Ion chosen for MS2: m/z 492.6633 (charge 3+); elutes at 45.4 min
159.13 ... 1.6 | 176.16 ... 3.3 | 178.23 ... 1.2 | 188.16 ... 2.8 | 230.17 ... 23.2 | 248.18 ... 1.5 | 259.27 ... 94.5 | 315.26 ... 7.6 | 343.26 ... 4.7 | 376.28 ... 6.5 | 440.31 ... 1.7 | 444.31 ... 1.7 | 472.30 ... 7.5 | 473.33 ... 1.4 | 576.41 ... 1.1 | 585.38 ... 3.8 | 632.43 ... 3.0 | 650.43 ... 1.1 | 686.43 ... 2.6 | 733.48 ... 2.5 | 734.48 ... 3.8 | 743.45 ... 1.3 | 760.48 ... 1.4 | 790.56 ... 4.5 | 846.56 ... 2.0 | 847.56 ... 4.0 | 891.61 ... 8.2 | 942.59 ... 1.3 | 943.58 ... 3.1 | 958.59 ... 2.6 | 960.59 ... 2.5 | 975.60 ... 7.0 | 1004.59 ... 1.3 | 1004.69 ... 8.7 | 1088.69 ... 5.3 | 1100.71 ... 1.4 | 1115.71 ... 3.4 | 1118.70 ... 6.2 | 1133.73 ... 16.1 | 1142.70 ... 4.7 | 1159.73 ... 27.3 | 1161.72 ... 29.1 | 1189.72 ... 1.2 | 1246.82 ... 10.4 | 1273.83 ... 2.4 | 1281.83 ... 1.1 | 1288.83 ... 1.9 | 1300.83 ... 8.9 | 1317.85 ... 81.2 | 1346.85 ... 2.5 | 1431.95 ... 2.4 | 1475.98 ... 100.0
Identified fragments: y1 (376.28), y3 (790.56), y4 (891.61), y5 (1004.69), y6 (1133.73), b1 (343.26), b2 (472.30), b3 (585.38), b4 (686.43), b5 (743.45), b6 (1100.71), a1 (315.26), a2 (444.31), prec (1475.98), tag ion (230.17)
Plausible peptides:
#1 (+229.16)-IELTGK(+229.16)K(+229.16) 0.90
Mods: a TMT 6/10/11-plex tag on the N-terminus, a TMT 6/10/11-plex tag on K6 and a TMT 6/10/11-plex tag on K7
Molecular formula: C59[13C]12H125N12[15N]3O17
Error: -0.7 ppm
Cleavages seen: 6 of 6
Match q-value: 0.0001
Source protein: Large ribosomal subunit protein uL13 (rplM, P70974)
Residues: 63-69
Residues the ladder does not order: none

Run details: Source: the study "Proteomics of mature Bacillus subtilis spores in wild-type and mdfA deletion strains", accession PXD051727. In terms of species, the sample is from Bacillus subtilis PY79. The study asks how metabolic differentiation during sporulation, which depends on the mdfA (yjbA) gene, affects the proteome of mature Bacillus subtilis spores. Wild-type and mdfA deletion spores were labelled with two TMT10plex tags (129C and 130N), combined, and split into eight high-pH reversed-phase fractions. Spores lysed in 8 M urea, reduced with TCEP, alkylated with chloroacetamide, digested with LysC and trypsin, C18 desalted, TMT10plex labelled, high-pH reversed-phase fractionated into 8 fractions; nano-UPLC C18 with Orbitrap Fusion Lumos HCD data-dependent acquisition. Conditions of this sample: strain: PY79; material: mature spores; extract: high pH reversed-phase peptide fraction; fraction: 6. The proteins underwent trypsin digestion.